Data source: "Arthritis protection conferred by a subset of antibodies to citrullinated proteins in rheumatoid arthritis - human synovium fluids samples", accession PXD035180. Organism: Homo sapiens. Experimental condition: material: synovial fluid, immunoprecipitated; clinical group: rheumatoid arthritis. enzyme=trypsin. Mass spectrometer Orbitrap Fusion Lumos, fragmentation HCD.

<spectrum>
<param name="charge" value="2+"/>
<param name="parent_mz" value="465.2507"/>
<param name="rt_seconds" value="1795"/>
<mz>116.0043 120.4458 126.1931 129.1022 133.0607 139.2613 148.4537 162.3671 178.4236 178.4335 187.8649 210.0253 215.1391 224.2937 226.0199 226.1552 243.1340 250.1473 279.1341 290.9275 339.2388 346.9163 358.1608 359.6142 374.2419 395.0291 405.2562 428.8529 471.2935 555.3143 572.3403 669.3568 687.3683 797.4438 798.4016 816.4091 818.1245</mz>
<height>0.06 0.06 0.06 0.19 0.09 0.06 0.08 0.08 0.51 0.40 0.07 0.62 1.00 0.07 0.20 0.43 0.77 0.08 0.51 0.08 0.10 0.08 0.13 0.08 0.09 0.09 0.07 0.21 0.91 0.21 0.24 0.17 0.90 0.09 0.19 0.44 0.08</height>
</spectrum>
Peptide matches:
  LEDTPKIN	almost certain
Chemical formula: C40H68N10O15 | Calculated mass: 928.4866 Da | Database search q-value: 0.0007 | From protein: Apolipoprotein B-100 (APOB, P04114) | Residues: 288-295 | Neutral mass: 928.487 Da | Peptide ends: one end was not made by the enzyme | Residues the ladder does not order: K6-I7
What each peak is: 133.06 -> y1, 374.24 -> y3, 471.29 -> y4, 572.34 -> y5, 687.37 -> y6, 816.41 -> y7, 243.13 -> b2, 358.16 -> b3, 797.44 -> b7, 555.31 -> y5-NH3, 669.36 -> y6-H2O, 798.40 -> y7-H2O, 215.14 -> a2, 226.16 -> internal PK, 339.24 -> internal PKI